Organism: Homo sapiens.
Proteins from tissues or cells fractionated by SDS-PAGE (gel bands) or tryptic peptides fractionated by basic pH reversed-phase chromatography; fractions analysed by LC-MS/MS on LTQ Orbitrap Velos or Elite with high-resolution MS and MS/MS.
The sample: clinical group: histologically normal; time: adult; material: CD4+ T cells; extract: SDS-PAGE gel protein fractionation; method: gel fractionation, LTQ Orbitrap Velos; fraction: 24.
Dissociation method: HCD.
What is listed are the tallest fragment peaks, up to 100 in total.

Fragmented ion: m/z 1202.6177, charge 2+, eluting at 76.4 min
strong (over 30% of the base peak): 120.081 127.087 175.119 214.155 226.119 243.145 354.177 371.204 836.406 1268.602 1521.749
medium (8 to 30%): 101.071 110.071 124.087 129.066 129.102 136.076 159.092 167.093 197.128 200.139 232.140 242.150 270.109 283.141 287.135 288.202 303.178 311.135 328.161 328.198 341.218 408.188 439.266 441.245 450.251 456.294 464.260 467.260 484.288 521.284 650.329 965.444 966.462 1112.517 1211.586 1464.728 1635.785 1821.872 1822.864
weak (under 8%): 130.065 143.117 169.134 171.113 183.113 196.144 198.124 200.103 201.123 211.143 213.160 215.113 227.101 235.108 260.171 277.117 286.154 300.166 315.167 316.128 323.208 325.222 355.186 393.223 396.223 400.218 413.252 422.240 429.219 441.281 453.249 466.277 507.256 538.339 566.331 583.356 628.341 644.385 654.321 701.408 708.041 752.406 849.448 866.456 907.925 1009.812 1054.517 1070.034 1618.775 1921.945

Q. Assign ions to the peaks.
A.
- 101.071: imm. Q
- 120.081: imm. F
- 159.092: imm. W
- 169.134: int. PV-CO
- 197.128: int. PV
- 213.160: int. IV
- 214.155: int. QI-CO
- 215.113: y2-NH3
- 226.119: b2-NH3
- 232.140: y2
- 242.150: int. QI
- 243.145: b2
- 277.117: int. FE
- 286.154: y3-NH3
- 303.178: y3
- 316.128: int. EW
- 341.218: int. QIV
- 354.177: b3-NH3
- 371.204: b3
- 450.251: y4
- 456.294: a4
- 466.277: b4-H2O
- 467.260: b4-NH3
- 484.288: b4
- 521.284: y5
- 566.331: b5-NH3
- 583.356: b5
- 650.329: y6
- 752.406: b6-NH3
- 836.406: y7
- 866.456: b7-NH3
- 965.444: y8
- 1112.517: y9
- 1211.586: y10
- 1268.602: y11
- 1464.728: y13
- 1521.749: y14
- 1618.775: y15-NH3
- 1635.785: y15
- 1821.872: y16
- 1822.864: y16 M+1

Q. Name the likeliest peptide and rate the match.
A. [Carbamyl]-AKQIVWNGPVGVFEWEAFARG
How sure: 99%
Not ruled out: n/a

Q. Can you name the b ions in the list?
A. b2, b3, b4 and b5.

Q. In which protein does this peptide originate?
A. Phosphoglycerate kinase 1 (PGK1, P00558), residues 331 to 351.

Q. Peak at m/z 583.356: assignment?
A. The ion b5 accounts for m/z 583.356: the first 5 residues (AKQIV), charge 1+.